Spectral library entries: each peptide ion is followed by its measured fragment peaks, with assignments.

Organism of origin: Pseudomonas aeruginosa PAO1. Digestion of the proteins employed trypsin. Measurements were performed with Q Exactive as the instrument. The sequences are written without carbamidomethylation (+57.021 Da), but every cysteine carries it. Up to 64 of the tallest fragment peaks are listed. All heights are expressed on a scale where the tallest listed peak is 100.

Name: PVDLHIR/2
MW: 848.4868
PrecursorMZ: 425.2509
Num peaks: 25
158.092 8 y1-NH3
169.133 85 a2
175.119 82 y1
185.164 29
196.145 8
197.128 43 b2
203.117 7
245.076 8
249.159 11
251.152 13 internal LH
288.203 34 y2
294.180 27
312.155 16 b3
322.186 30
328.113 8
366.178 27 internal DLH
408.241 11
516.257 13
524.266 10
536.164 9
538.346 55 y4
575.311 28
653.370 100 y5
752.455 58
753.448 24
P(correct): 98%